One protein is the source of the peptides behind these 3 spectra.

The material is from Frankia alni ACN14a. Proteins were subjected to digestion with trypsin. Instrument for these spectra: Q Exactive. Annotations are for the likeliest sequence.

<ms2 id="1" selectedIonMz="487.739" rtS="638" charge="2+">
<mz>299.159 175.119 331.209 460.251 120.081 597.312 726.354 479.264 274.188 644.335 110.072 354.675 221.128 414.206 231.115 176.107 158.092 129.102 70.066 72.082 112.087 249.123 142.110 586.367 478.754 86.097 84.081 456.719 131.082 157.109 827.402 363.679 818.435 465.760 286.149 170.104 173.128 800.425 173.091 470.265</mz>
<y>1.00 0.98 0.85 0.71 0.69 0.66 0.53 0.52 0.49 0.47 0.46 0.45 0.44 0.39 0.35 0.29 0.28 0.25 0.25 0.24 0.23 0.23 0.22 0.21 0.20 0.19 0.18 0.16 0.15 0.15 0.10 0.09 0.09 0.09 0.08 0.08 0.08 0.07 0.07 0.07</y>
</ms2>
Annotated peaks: 175.119 y1+; 274.188 y2+; 460.251 y4+; 597.312 y5+; 299.159 y5++; 726.354 y6+; 363.679 y6++; 827.402 y7+; 414.206 y7++; 249.123 b2+; 157.109 y1-H2O+; 158.092 y1-NH3+; 354.675 y6-H2O++; 231.115 b2-H2O+; 221.128 a2+; 72.082 imm. V; 110.072 imm. H; 112.087 imm. R-NH3; 120.081 imm. F
Best hit: FTEHGEVR [99%]

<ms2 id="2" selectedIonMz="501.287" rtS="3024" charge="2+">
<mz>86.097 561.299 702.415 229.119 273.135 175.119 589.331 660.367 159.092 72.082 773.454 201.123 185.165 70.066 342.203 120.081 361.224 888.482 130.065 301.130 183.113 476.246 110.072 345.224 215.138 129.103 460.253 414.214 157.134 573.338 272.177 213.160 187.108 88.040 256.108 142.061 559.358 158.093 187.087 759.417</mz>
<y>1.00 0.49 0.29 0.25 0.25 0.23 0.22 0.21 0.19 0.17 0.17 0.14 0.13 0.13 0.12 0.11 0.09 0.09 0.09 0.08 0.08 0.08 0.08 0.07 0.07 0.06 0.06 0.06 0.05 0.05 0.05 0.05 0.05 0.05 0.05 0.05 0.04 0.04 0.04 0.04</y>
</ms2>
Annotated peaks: 175.119 y1+; 345.224 y3+; 561.299 y5+; 660.367 y6+; 773.454 y7+; 888.482 y8+; 229.119 b2+; 342.203 b3+; 158.093 y1-NH3+; 201.123 a2+; 185.165 LV-CO internal; 187.108 VS internal; 213.160 LV internal; 72.082 imm. V; 86.097 imm. L/I; 88.040 imm. D
Best hit: LDLVSELGR [99%]

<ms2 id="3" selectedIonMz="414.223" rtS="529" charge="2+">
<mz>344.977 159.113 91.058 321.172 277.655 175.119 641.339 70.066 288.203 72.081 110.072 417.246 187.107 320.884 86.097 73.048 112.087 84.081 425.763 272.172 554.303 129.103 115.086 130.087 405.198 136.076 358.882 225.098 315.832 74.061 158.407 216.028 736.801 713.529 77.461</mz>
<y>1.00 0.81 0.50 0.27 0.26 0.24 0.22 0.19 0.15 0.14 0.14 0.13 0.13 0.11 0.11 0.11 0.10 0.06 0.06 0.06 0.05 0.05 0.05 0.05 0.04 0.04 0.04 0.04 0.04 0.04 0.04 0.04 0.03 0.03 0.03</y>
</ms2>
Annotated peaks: 175.119 y1+; 288.203 y2+; 417.246 y3+; 554.303 y4+; 277.655 y4++; 641.339 y5+; 321.172 y5++; 187.107 b2+; 159.113 a2+; 225.098 SH internal; 72.081 imm. V; 86.097 imm. L/I; 110.072 imm. H; 112.087 imm. R-NH3
Best hit: SVSHELR [99%]

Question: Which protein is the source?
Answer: histidine kinase (FRAAL1279, Q0RR81).

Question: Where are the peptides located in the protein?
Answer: SVSHELR (250-256), FTEHGEVR (376-383), LDLVSELGR (451-459).

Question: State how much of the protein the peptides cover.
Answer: Covered: 24 of 618 residues = 4%.